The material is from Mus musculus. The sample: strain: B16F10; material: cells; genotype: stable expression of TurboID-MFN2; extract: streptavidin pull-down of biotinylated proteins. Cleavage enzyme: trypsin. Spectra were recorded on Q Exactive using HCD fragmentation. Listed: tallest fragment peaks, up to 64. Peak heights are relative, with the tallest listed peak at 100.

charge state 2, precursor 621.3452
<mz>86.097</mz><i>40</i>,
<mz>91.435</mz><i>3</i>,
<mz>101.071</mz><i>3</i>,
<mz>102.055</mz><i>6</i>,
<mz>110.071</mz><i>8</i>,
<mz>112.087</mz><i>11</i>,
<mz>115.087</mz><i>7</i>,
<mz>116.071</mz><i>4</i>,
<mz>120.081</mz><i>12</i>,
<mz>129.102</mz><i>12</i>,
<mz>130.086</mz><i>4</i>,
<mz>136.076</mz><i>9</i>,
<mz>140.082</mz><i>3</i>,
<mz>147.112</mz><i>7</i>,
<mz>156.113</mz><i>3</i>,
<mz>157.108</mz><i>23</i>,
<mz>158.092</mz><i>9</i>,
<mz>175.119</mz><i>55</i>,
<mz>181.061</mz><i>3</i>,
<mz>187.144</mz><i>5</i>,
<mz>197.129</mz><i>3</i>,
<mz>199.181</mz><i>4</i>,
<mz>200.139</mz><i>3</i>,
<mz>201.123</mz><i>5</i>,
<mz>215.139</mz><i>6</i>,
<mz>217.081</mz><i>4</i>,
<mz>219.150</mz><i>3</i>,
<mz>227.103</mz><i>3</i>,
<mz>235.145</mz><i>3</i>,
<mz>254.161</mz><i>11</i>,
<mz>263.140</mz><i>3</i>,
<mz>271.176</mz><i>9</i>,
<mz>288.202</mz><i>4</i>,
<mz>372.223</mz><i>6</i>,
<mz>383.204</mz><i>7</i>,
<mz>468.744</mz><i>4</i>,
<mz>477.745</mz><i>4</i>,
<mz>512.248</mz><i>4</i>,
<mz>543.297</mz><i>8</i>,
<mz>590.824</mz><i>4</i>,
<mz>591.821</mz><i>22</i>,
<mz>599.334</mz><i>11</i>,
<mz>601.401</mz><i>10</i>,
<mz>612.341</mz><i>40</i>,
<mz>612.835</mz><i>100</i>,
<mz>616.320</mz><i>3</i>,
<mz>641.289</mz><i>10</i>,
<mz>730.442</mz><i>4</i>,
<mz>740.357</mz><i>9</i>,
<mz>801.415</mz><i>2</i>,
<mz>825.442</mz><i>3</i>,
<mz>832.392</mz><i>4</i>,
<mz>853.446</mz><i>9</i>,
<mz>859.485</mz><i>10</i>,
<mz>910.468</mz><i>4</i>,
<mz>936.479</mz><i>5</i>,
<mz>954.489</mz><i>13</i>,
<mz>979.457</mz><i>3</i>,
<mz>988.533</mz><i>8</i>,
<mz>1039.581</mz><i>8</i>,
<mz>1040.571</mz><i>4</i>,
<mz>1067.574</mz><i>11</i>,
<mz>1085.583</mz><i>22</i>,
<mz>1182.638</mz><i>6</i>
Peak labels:
175.119: y1 +R
288.202: y2 +L
601.401: y5 +VLT
730.442: y6 +E
859.485: y7 +E
988.533: y8 +E
1085.583: y9 +P
543.297: y9(2+)
254.161: b2 +RP
383.204: b3 +E
512.248: b4 +E
641.289: b5 +E
740.357: b6 +V
853.446: b7 +L
954.489: b8 +T
477.745: b8(2+)
1067.574: b9 +L
157.108: y1-H2O
158.092: y1-NH3
271.176: y2-NH3
372.223: y3-NH3
936.479: b8-H2O
468.744: b8-H2O(2+)
825.442: a7
1039.581: a9
612.341: precursor-H2O(2+)
612.835: precursor-NH3(2+)
187.144: LT-CO internal
197.129: LT-H2O internal
215.139: LT internal
227.103: PE internal
86.097: immonium L/I
102.055: immonium E
112.087: immonium R-NH3
Peptide call: RPEEEVLTLR
Assignment confidence: 99%
Other candidates: none found
Elemental formula: C53H92N16O18; Calculated mass: 1240.6776 Da; Error: -1.4 ppm; Bond coverage: 9 of 9; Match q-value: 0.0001; Source protein: Eukaryotic translation initiation factor 5B (Eif5b, Q05D44); Protein positions: 276-285